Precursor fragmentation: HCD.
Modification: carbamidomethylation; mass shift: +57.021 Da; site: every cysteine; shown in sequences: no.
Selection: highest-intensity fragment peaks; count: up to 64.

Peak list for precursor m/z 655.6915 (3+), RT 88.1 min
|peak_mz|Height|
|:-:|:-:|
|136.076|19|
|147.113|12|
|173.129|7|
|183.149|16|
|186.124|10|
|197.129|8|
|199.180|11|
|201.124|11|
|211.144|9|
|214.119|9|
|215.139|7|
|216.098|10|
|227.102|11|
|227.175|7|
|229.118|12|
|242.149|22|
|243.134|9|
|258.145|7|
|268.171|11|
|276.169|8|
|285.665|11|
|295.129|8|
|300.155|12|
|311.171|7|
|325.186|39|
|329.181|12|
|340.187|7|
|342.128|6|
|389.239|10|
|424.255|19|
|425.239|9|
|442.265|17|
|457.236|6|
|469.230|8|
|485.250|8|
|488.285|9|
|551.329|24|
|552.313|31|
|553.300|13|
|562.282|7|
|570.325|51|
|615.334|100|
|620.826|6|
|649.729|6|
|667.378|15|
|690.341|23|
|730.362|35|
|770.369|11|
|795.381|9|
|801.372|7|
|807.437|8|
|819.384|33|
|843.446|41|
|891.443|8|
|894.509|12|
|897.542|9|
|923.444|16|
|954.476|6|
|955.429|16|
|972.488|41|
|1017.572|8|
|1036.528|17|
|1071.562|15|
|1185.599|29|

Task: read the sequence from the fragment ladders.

The precursor appears at m/z 655.6915 with charge 3+; its neutral mass is 1964.053 Da.

y ladder from the C-terminus, baseline water + proton = 19.018:
y1 147.113: +128.095 = K
y3 389.239: +242.126 = a gap consistent with E + L/I, or K + N
y5 615.334: +226.095 = a gap consistent with E + P
y6 730.362: +115.028 = D
y7 843.446: +113.084 = L/I
y8 972.488: +129.042 = E
y9 1071.562: +99.074 = V
y10 1185.599: +114.037 = N
How far from the last y ion to MH+? 779.46 = an unresolved gap

b series from the N-terminal end, starting value H+ (1.007):
b2 216.098: +215.091 = a gap consistent with N + T, or Q + S
b3 329.181: +113.083 = L/I
b4 442.265: +113.084 = L/I
b5 570.325: +128.060 = Q
b6 667.378: +97.053 = P
b8 894.509: +227.131 = a gap consistent with A + R, or L/I + N, or Q + V

Across the two ladders, b 667.378 to the complement of y 1185.599: 113.09 = L/I

Partial sequence: <gap 215.091>LLQPLNVELD<gap 226.095><gap 242.126>K. Any L could be I.

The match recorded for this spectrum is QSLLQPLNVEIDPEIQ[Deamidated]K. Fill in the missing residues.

QS weighs 215.091, for the gap of 215.091.
PE weighs 226.095, for the gap of 226.095.
IQ[Deamidated] weighs 242.127, for the gap of 242.126.
Calculated mass 1964.047 Da; observed 1964.053 Da.

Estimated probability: 99%
Marked peaks:
147.113 → y1
389.239 → y3
615.334 → y5
730.362 → y6
843.446 → y7
972.488 → y8
1071.562 → y9
1185.599 → y10
216.098 → b2
329.181 → b3
442.265 → b4
570.325 → b5
667.378 → b6
894.509 → b8
258.145 → y2-H2O
954.476 → y8-H2O
311.171 → b3-H2O
424.255 → b4-H2O
425.239 → b4-NH3
552.313 → b5-H2O
553.300 → b5-NH3
173.129 → internal-SL-CO
183.149 → internal-PL-CO
186.124 → internal-NV-CO
199.180 → internal-LL-CO
201.124 → internal-SL
211.144 → internal-PL
214.119 → internal-NV
215.139 → internal-EI-CO
227.102 → internal-PE
227.175 → internal-LL
229.118 → internal-VE
242.149 → internal-LQ
243.134 → internal-EI
325.186 → internal-PLN
340.187 → internal-PEI
342.128 → internal-DPE
469.230 → internal-PEIQ[Deamidated]